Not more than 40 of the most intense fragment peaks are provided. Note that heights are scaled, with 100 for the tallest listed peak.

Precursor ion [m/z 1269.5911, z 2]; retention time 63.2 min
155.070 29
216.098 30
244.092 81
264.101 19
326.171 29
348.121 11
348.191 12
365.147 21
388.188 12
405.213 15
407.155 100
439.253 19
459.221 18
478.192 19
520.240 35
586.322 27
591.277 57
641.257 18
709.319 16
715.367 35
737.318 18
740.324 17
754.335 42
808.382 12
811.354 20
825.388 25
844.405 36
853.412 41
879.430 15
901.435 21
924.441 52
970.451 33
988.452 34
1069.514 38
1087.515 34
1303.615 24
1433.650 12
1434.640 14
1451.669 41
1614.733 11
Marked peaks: 216.098 = a2, 244.092 = b2, 264.101 = y2, 326.171 = internal PLD, 348.121 = y3-17, 348.191 = internal YIA, 365.147 = y3, 405.213 = internal QYI, 407.155 = b3, 439.253 = internal PLDL, 520.240 = b4, 586.322 = internal PLDLF, 591.277 = b5, 715.367 = internal PLDLFE, 737.318 = y7, 754.335 = b6, 853.412 = b7, 924.441 = b8, 1087.515 = b9, 1433.650 = y13-18, 1434.640 = y13-17, 1451.669 = y13, 1614.733 = y14
Candidates, best first:
1. DQYIAYVAYPLDLFEEGSVTNM, probability 99%
Molecular formula: C116H168N24O38S
Calculated mass: 2537.1672 Da
Share of listed intensity explained: 66%
Bond coverage: 11 of 21
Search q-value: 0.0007
Precursor neutral mass: 2537.168 Da
Residues the ladder does not order: D1-Q2, P10-E15, E16-V19, N21-M22

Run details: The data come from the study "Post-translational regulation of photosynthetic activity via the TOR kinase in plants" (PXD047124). Sample organism: Nicotiana benthamiana. The sample: material: leaf; treatment: AZD-8055 (TOR inhibitor); dose: 10 µM. The peptides result from digestion with trypsin. Acquired on Q Exactive with HCD.